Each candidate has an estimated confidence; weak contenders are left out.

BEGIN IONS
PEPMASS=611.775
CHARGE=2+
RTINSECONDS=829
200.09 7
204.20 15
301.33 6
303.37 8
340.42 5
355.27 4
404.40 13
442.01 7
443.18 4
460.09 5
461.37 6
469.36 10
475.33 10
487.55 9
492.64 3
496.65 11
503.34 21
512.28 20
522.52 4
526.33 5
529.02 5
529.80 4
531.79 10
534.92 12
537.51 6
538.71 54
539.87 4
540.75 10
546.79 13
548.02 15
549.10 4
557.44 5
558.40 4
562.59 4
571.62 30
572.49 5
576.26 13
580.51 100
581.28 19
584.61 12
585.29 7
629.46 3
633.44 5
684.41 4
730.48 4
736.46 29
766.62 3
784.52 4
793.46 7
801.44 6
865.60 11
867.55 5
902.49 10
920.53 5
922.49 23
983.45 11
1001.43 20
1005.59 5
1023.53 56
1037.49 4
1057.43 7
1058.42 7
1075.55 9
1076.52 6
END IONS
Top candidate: [Carbamidomethyl]-AATGEC[Carbamidomethyl]TATVGK (moderate, 70%)
Peaks accounted for:
* 200.09 = b2
* 204.20 = y2
* 301.33 = b3
* 303.37 = y3
* 404.40 = y4
* 469.36 = b5-H2O
* 475.33 = y5
* 503.34 = y10-H2O 2+
* 512.28 = y10 2+
* 548.02 = y11 2+
* 576.26 = y6
* 730.48 = b7-H2O
* 736.46 = y7
* 801.44 = b8-H2O
* 865.60 = y8
* 902.49 = b9-H2O
* 920.53 = b9
* 922.49 = y9
* 1001.43 = b10-H2O
* 1005.59 = y10-H2O
* 1023.53 = y10

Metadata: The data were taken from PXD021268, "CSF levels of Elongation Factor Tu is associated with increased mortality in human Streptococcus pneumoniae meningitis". The sample was prepared from Homo sapiens. CSF protein normalised to 200 µg/ml, pelleted, RapiGest denaturation, DTT/iodoacetamide, trypsin digestion; nano RPLC C18 (60 or 180 min gradients) on LTQ Orbitrap Velos, positive mode, data-dependent Top20 CID. The sample was digested using trypsin. Fragmented by CID. Fragment m/z values are accurate only to about 0.5.